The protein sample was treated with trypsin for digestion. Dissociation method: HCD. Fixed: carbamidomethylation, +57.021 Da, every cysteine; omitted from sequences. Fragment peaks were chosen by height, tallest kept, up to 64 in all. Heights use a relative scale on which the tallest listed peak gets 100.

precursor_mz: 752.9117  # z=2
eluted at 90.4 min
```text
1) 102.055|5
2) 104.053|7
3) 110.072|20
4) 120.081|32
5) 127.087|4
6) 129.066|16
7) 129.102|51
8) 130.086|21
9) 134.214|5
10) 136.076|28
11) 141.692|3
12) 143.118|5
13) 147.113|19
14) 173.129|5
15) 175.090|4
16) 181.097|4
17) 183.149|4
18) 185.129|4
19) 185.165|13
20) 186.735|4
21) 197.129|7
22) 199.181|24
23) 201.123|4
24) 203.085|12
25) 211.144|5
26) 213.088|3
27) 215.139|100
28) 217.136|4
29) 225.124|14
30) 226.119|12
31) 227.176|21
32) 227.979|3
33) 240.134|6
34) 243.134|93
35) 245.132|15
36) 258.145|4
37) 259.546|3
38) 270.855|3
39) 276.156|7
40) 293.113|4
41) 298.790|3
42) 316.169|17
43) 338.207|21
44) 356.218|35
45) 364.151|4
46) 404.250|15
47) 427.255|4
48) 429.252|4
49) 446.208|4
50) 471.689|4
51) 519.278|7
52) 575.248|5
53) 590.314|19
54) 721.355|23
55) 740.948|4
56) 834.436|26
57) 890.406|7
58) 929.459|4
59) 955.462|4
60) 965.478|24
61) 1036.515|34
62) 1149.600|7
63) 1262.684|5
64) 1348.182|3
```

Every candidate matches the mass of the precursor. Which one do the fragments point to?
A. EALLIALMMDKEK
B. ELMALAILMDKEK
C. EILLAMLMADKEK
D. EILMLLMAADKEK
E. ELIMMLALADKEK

Option C.

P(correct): 0.99
Assigned peaks:
mz,ion
102.06,a(1)
104.05,M immonium
129.10,y(1)-H2O
130.09,y(1)-NH3
147.11,y(1)
175.09,internal AM-CO
185.13,internal LA
199.18,internal IL-CO
203.09,internal AM
215.14,a(2)
217.14,internal ML-CO
225.12,b(2)-H2O
227.18,internal IL
243.13,b(2)
245.13,internal ML
258.15,y(2)-H2O
276.16,y(2)
316.17,internal LAM
338.21,b(3)-H2O
356.22,b(3)
404.25,y(3)
429.25,internal LLAM
446.21,internal MADK
519.28,y(4)
590.31,y(5)
721.36,y(6)
834.44,y(7)
965.48,y(8)
1036.52,y(9)
1149.60,y(10)
1262.68,y(11)